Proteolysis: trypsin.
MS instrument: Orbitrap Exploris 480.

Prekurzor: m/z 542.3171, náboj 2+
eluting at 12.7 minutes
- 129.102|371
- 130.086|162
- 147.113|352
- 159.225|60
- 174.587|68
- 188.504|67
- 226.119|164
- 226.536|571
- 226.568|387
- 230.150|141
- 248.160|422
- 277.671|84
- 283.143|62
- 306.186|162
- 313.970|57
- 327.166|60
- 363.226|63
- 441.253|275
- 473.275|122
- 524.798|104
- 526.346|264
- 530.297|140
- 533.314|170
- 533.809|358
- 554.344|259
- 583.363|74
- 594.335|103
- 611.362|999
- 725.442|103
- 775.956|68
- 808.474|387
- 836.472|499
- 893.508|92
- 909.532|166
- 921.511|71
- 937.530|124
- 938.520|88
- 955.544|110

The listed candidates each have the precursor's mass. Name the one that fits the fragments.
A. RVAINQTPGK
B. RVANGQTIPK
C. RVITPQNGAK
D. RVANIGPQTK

D, that is, RVANIGPQTK. The matched b and y ions number 5 for A, 3 for B, 2 for C and 11 for D.

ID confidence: 99%
Fragment matches: [(147.113, "y1"), (248.160, "y2"), (473.275, "y4"), (530.297, "y5"), (441.253, "b4"), (554.344, "b5"), (277.671, "b5^2"), (611.362, "b6"), (306.186, "b6^2"), (836.472, "b8"), (937.530, "b9"), (129.102, "y1-H2O"), (130.086, "y1-NH3"), (230.150, "y2-H2O"), (909.532, "y9-H2O"), (594.335, "b6-NH3"), (526.346, "a5"), (808.474, "a8"), (533.314, "parent-H2O^2"), (533.809, "parent-NH3^2"), (226.119, "internal PQ"), (327.166, "internal PQT")]